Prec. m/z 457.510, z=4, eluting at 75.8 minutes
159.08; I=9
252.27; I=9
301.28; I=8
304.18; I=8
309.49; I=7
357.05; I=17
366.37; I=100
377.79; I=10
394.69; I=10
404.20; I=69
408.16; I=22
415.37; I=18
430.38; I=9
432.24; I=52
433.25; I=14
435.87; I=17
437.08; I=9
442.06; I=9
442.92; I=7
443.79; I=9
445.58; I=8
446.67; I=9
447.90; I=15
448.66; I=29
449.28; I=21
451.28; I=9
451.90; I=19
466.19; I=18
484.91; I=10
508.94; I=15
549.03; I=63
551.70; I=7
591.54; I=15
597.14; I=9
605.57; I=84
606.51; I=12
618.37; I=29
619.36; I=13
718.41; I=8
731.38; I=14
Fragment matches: y2 = 304.18, y3 = 432.24, y4 = 618.37, y4++ = 309.49, y5 = 731.38, y6++ = 430.38, b4++ = 377.79, b6++ = 484.91, b7++ = 549.03, b8++ = 605.57, b8+++ = 404.20, b9+++ = 466.19, b10+++ = 508.94, b11+++ = 551.70, b7+++ or y5++ = 366.37, Imm-W = 159.08, y3 M+1 = 433.25, y4 M+1 = 619.36
Best hit: (+229.16)-RRPDTLQLWQER (99%)
PTMs: a TMT 6/10/11-plex tag on the N-terminus; Chemical formula: C77[13C]4H132N25[15N]O22; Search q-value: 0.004; Taxon: Homo sapiens

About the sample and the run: Taxon: Homo sapiens. The enzyme used for digestion was trypsin. Instrument = Orbitrap Fusion Lumos; fragmentation = CID. Fragment masses are of low resolution, good to about 0.5 m/z.